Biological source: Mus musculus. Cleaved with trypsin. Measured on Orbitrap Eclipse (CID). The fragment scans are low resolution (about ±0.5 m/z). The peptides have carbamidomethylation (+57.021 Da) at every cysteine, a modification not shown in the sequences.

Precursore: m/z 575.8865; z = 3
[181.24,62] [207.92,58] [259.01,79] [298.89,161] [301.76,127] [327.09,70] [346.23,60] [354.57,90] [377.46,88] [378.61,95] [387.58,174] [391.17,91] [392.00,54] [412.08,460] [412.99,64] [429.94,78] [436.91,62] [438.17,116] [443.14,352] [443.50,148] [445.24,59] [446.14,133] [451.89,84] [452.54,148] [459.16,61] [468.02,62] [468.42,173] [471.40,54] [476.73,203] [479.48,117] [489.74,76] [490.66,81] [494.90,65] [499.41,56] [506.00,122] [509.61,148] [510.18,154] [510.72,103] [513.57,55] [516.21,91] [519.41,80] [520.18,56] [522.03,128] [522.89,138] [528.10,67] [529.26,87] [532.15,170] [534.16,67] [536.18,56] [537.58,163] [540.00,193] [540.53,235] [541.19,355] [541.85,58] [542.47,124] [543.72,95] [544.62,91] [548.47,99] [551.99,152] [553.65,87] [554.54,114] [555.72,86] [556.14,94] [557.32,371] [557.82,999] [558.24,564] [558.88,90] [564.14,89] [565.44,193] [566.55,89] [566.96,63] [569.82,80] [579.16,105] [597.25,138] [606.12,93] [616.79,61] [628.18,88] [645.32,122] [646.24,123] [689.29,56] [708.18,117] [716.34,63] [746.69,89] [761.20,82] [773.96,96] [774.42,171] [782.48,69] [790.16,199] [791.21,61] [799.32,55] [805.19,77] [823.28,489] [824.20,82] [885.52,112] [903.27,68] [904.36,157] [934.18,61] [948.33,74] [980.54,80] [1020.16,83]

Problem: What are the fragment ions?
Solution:
| m/z | ion |
|---|---|
| 579.16 | y5 |
| 708.18 | y6 +E |
| 823.28 | y7 +D |
| 412.08 | y7(2+) |
| 476.73 | y8(2+) +E |
| 541.19 | y9(2+) +E |
| 606.12 | y10(2+) +E |
| 799.32 | y13(2+) +EEE |
| 516.21 | b4 |
| 645.32 | b5 +E |
| 774.42 | b6 +E |
| 452.54 | b7(2+) +E |
| 689.29 | b11(2+) |
| 443.14 | b7-18(2+) |
| 824.20 | y7 M+1 |

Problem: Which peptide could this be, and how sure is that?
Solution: KEEEEEEDEDDDSK
Probability: 99%

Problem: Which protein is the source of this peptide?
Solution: Chromodomain-helicase-DNA-binding protein 4 (Chd4, Q6PDQ2), residues 126 to 139.

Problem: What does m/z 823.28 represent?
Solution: m/z 823.28 is labelled y7, which refers to the last 7 residues (DEDDDSK), charge 1+.